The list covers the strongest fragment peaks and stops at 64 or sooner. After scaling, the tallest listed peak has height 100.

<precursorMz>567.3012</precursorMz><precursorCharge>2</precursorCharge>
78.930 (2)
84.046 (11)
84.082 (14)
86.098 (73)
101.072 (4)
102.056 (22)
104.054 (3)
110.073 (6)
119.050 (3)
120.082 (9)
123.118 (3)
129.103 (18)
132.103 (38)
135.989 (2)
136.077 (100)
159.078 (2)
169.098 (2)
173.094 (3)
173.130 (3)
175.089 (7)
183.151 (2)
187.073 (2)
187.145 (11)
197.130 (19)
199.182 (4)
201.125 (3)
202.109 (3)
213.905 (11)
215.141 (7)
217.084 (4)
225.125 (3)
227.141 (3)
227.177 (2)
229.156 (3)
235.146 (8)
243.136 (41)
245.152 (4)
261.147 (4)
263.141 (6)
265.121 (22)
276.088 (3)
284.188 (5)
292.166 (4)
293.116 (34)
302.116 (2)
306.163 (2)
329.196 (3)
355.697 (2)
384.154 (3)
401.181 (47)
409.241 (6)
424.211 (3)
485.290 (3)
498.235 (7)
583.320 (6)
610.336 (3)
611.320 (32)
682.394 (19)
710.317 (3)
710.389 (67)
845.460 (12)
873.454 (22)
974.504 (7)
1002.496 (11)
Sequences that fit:
1) REDPIVYEI, probability 0.99
Molecular formula: C51H80N12O17
Explained intensity: 76%
Cleavages seen: 6 of 8
From protein: Hepatocyte growth factor receptor (MET, P08581)
Location: 739-747
Protein's organism: Homo sapiens
Precursor neutral mass: 1132.588 Da
Order not fixed by the main ion series: R1-D3
Ion assignments:
| m/z | ion |
|---|---|
| 132.103 | y1 |
| 261.147 | y2 |
| 424.211 | y3 |
| 401.181 | b3 |
| 498.235 | b4 |
| 611.320 | b5 |
| 306.163 | b5^2 |
| 710.389 | b6 |
| 355.697 | b6^2 |
| 873.454 | b7 |
| 1002.496 | b8 |
| 243.136 | y2-H2O |
| 384.154 | b3-NH3 |
| 583.320 | a5 |
| 682.394 | a6 |
| 845.460 | a7 |
| 974.504 | a8 |
| 235.146 | VY-CO internal |
| 263.141 | VY internal |
| 265.121 | YE-CO internal |
| 293.116 | YE internal |
| 84.046 | imm(E-H2O) |
| 86.098 | imm(L/I) |
| 102.056 | imm(E) |
| 136.077 | imm(Y) |

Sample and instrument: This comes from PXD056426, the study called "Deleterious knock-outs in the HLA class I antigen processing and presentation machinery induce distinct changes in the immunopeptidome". The sample was obtained from Homo sapiens. Conditions of this sample: strain: HAP1; material: cultured cells; extract: HLA class I immunopeptides (W6/32 immunoprecipitation). No protease was added before measurement. The instrument was Q Exactive HF, and the fragmentation method was HCD.